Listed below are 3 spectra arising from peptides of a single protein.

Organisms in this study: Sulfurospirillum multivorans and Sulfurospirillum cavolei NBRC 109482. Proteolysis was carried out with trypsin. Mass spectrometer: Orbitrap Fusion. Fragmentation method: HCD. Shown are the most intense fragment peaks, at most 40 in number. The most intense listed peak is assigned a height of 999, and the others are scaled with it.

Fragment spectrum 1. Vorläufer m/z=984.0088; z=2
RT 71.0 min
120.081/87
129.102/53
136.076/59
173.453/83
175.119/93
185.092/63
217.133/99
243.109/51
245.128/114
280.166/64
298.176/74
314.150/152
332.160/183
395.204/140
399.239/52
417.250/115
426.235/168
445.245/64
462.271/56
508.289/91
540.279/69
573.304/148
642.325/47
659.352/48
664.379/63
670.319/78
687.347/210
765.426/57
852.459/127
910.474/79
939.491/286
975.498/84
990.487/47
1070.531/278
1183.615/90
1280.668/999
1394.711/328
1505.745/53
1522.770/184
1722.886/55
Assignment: FPSIQNPIMSSTGVIGYR
Estimated confidence: very strong
Peak assignments: immonium F (120.081), immonium Y (136.076), y1 (175.119), internal PS (185.092), a2 (217.133), internal QN (243.109), b2 (245.128), internal PSI-H2O (280.166), internal PSI (298.176), b3-H2O (314.150), b3 (332.160), y3 (395.204), a4 (417.250), internal PSIQ (426.235), b4 (445.245), y4 (508.289), internal PSIQN (540.279), b5 (573.304), a6 (659.352), y6 (664.379), b6-NH3 (670.319), b6 (687.347), y7 (765.426), y8 (852.459), y17 2+ (910.474), y9 (939.491), prec-NH3 2+ (975.498), y10 (1070.531), y11 (1183.615), y12 (1280.668), y13 (1394.711), y14-NH3 (1505.745), y14 (1522.770), y16 (1722.886)

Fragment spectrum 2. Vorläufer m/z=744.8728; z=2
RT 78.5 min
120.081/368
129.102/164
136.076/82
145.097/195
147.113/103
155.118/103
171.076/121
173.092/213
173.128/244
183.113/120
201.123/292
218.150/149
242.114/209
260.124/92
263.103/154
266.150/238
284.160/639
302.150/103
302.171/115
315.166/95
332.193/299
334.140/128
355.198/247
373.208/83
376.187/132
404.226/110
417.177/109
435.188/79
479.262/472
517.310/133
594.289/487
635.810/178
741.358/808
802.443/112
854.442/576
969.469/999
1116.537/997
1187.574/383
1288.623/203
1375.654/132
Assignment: LSTAFDLFDFNAK
Estimated confidence: very strong
Peak assignments: immonium F (120.081), y1-H2O (129.102), internal TA-CO (145.097), y1 (147.113), internal TA (173.092), a2 (173.128), b2-H2O (183.113), b2 (201.123), y2 (218.150), internal STA-H2O (242.114), internal STA (260.124), internal FD (263.103), b3-H2O (284.160), b3 (302.171), y3-NH3 (315.166), y3 (332.193), internal AFD (334.140), b4-H2O (355.198), b4 (373.208), internal FDL (376.187), internal TAFD (435.188), y4 (479.262), y5 (594.289), y11-H2O 2+ (635.810), y6 (741.358), y7 (854.442), y8 (969.469), y9 (1116.537), y10 (1187.574), y11 (1288.623), y12 (1375.654)

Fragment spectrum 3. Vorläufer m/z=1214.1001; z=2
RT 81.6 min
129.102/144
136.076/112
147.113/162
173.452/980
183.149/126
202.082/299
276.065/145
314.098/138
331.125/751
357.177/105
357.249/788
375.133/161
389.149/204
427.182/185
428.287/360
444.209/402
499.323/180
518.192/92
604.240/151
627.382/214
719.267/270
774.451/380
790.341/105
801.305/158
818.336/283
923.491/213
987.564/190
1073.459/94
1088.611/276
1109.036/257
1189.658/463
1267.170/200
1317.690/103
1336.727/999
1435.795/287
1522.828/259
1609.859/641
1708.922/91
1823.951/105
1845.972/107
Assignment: SNELC[Carbamidomethyl]DVSSVFTTNVFQAAPIK
Estimated confidence: very strong
Peak assignments: y1-H2O (129.102), y1 (147.113), b2 (202.082), internal C[Carbamidomethyl]D (276.065), b3-NH3 (314.098), b3 (331.125), internal NEL (357.177), y3 (357.249), internal C[Carbamidomethyl]DV (375.133), internal LC[Carbamidomethyl]D (389.149), b4-NH3 (427.182), y4 (428.287), b4 (444.209), y5 (499.323), internal ELC[Carbamidomethyl]D (518.192), b5 (604.240), y6 (627.382), b6 (719.267), y7 (774.451), a7 (790.341), b7-NH3 (801.305), b7 (818.336), y9 (987.564), b10-H2O (1073.459), y10 (1088.611), y11 (1189.658), y12 (1336.727), y13 (1435.795), y14 (1522.828), y15 (1609.859), y16 (1708.922), y17 (1823.951)

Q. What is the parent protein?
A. Arginine biosynthesis bifunctional protein ArgJ (argJ, A0AA86E0A5, Sulfurospirillum multivorans).

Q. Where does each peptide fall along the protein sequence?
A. SNELCDVSSVFTTNVFQAAPIK (39-60), FPSIQNPIMSSTGVIGYR (104-121), LSTAFDLFDFNAK (127-139).

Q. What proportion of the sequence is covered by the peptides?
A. They cover 53 of 396 residues (13%).